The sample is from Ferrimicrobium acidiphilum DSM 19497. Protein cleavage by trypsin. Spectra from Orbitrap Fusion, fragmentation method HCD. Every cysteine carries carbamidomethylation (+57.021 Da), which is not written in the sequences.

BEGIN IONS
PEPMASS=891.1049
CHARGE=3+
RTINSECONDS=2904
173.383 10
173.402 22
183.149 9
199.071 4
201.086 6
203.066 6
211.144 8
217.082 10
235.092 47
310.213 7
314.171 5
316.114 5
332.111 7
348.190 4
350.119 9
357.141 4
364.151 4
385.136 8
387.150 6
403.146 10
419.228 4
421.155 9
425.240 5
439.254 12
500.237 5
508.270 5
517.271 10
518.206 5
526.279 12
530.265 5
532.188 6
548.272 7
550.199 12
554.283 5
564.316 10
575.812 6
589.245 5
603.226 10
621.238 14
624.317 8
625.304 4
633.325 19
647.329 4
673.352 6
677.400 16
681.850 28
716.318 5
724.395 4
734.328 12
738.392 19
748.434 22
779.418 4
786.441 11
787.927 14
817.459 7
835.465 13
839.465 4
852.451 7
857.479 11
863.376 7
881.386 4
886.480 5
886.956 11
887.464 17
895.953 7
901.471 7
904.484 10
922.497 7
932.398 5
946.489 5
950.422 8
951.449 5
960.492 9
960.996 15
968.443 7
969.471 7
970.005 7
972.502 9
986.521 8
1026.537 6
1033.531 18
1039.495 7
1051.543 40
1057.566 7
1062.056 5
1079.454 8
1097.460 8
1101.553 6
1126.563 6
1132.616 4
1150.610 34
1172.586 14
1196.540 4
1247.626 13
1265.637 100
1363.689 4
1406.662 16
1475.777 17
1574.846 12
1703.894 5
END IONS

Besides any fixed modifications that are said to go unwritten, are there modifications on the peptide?
Nope.

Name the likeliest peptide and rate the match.
1. ILAHELASSEVDPLVESFLAEADSE [0.99]

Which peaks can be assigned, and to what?
y2 +SE (235.092) | y3 +D (350.119) | y4 +A (421.155) | y5 +E (550.199) | y6 +A (621.238) | y7 +L (734.328) | y8 +F (881.386) | y10 +ES (1097.460) | y11 +V (1196.540) | y13 +PL (1406.662) | b5 (564.316) | b6 +L (677.400) | b7 +A (748.434) | b8 +S (835.465) | b9 +S (922.497) | b10 +E (1051.543) | b10²⁺ (526.279) | b11 +V (1150.610) | b11²⁺ (575.812) | b12 +D (1265.637) | b12²⁺ (633.325) | b13²⁺ +P (681.850) | b14 +L (1475.777) | b14²⁺ (738.392) | b15 +V (1574.846) | b15²⁺ (787.927) | b16 +E (1703.894) | b16²⁺ (852.451) | b17²⁺ +S (895.953) | y2-H2O (217.082) | y3-H2O (332.111) | y4-H2O (403.146) | y5-H2O (532.188) | y6-H2O (603.226) | y7-H2O (716.318) | y8-H2O (863.376) | y9-H2O (950.422) | y10-H2O (1079.454) | b8-H2O (817.459) | b9-H2O (904.484) | b10-H2O (1033.531) | b10-H2O²⁺ (517.271) | b11-H2O (1132.616) | b12-H2O (1247.626) | b12-H2O²⁺ (624.317) | b17-H2O²⁺ (886.956) | b18-H2O²⁺ (960.492) | int(PL-CO) (183.149) | int(AE) (201.086) | int(DS) (203.066) | int(PL) (211.144) | int(PLV) (310.213) | int(ELA) (314.171) | int(EAD) (316.114) | int(SFL) (348.190) | int(ESF) (364.151) | int(AEAD) (387.150) | int(SFLA) (419.228) | int(VDPL) (425.240) | int(PLVE) (439.254) | b17-H2O²⁺ 13C (887.464) | b18-H2O²⁺ 13C (960.996)

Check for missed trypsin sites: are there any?
No, none.